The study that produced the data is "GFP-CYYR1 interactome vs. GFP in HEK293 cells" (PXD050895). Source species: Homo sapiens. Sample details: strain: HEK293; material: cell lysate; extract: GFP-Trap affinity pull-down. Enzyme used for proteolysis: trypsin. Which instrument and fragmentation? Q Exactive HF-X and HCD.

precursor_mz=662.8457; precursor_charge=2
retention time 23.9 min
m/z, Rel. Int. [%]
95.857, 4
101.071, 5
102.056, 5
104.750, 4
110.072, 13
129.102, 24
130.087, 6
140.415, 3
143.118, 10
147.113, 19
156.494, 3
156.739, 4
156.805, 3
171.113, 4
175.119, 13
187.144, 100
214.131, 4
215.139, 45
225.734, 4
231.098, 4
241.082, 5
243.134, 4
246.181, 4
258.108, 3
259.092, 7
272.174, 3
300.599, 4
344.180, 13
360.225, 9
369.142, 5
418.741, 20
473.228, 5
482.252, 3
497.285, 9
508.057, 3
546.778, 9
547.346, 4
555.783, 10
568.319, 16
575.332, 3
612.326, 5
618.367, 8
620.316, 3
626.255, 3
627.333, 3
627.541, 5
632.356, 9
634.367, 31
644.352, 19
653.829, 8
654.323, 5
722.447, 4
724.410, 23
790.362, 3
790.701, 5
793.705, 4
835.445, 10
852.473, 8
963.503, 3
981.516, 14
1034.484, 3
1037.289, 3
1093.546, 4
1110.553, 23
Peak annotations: 187.144 (a2), 215.139 (b2), 129.102 (y1-H2O), 724.410 (y7), 1110.553 (y10), 147.113 (y1), 568.319 (y5), 981.516 (y9), 344.180 (b3), 110.072 (imm(H)), 555.783 (y10^2), 143.118 (int(VA-CO)), 835.445 (y8-NH3), 546.778 (y10-H2O^2), 360.225 (y3), 497.285 (y4), 852.473 (y8), 259.092 (int(EE)), 130.087 (y1-NH3), 241.082 (int(EE-H2O)), 101.071 (imm(Q)), 473.228 (b4), 102.056 (imm(E)), 654.323 (prec-NH3^2), 612.326 (y11^2), 171.113 (int(VA)), 231.098 (int(EE-CO)), 246.181 (y2), 1093.546 (y10-NH3), 243.134 (int(LE)), 482.252 (y9-H2O^2), 963.503 (y9-H2O), 258.108 (int(EQ))
Rank 1: TLEEQGVAHNVK
P(correct): 99%
Alternative assignments: none
Monoisotopic mass: 1323.6783 Da
Matched intensity: 68%
Neutral mass: 1323.677 Da